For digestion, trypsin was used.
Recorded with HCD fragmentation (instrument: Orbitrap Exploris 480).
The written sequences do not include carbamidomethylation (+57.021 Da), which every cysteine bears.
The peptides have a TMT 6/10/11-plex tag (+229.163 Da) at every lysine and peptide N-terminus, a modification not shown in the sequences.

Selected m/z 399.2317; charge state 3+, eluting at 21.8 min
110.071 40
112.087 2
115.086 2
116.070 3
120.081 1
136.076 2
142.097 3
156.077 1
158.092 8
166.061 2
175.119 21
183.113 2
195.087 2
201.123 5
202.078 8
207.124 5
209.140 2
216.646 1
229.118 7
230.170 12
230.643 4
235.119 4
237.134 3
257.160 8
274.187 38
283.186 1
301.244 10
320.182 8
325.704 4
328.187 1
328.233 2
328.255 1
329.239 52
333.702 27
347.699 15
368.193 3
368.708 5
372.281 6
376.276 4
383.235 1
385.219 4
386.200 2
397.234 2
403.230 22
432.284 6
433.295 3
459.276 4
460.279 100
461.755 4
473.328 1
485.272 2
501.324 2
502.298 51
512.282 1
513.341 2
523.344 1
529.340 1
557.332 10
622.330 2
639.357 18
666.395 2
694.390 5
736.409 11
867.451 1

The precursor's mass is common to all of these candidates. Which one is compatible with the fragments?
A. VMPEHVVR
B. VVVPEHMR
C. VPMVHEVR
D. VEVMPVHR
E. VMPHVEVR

Selected: E, VMPHVEVR. Looking at matched b and y ions, we get 11 for A, 3 for B, 10 for C, 3 for D and 16 for E.

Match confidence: 0.99
Identified fragments: imm(H) at 110.071; imm(R-NH3) at 112.087; y1-NH3 at 158.092; y1 at 175.119; internal-VE-CO at 201.123; internal-PH-CO at 207.124; internal-HV-CO at 209.140; internal-VE at 229.118; intact tag at 230.170; internal-PH at 235.119; internal-HV at 237.134; y2-NH3 at 257.160; y2 at 274.187; a1 at 301.244; y5++ at 320.182; internal-VEV at 328.187; b1 at 329.239; b4++ at 347.699; y6++ at 368.708; y3-H2O at 385.219; y3-NH3 at 386.200; b5++ at 397.234; y3 at 403.230; a2 at 432.284; b2 at 460.279; b6++ at 461.755; y4-NH3 at 485.272; y4 at 502.298; a3 at 529.340; b3 at 557.332; y5-NH3 at 622.330; y5 at 639.357; a4 at 666.395; b4 at 694.390; y6 at 736.409; y7 at 867.451